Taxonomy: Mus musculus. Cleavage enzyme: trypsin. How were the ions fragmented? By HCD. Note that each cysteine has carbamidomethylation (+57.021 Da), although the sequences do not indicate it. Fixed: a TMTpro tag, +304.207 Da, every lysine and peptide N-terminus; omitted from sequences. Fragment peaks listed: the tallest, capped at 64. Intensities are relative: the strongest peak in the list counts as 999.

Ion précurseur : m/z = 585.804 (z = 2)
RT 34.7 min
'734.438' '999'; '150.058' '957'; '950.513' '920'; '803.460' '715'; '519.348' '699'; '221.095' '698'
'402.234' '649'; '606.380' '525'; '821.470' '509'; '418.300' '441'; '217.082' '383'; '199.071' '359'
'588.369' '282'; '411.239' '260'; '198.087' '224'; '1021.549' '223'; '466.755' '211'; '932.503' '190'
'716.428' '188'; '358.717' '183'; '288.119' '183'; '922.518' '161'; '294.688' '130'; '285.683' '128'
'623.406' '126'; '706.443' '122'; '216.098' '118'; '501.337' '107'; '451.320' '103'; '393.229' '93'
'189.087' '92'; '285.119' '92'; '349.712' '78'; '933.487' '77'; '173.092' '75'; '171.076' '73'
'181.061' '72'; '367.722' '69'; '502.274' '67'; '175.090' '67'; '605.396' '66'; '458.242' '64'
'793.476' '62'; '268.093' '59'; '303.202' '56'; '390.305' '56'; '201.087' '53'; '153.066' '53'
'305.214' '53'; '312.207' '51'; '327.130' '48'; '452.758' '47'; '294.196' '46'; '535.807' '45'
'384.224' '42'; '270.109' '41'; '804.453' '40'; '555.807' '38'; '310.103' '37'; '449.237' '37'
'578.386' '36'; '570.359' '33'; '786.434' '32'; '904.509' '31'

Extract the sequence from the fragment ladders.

Precursor (2+) at m/z 585.804: neutral mass 1169.593 Da.

The b ions, taken from the N-terminus, build up from a proton (1.007):
b1 418.300: +417.293 = L/I with the terminal +304.21
b2 519.348: +101.048 = T
b3 606.380: +87.032 = S
b4 734.438: +128.058 = Q
b5 821.470: +87.032 = S
b6 950.513: +129.043 = E
b7 1021.549: +71.036 = A
Step from the last b ion to MH+ less water: 131.04 = M

The assignment is LTSQSEAM, and calculation gives its mass as 1169.592 Da. The ladders do not distinguish L from I.

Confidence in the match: 0.99
Assigned peaks: 150.058 -> y1, 221.095 -> y2, 418.300 -> b1, 519.348 -> b2, 606.380 -> b3, 734.438 -> b4, 821.470 -> b5, 950.513 -> b6, 1021.549 -> b7, 501.337 -> b2-H2O, 588.369 -> b3-H2O, 716.428 -> b4-H2O, 803.460 -> b5-H2O, 932.503 -> b6-H2O, 933.487 -> b6-NH3, 390.305 -> a1, 578.386 -> a3, 706.443 -> a4, 793.476 -> a5, 922.518 -> a6, 171.076 -> internal TS-H2O, 173.092 -> internal EA-CO, 189.087 -> internal TS, 198.087 -> internal SQ-H2O, 199.071 -> internal SE-H2O, 201.087 -> internal EA, 216.098 -> internal SQ, 217.082 -> internal SE, 270.109 -> internal SEA-H2O, 288.119 -> internal SEA, 305.214 -> whole tag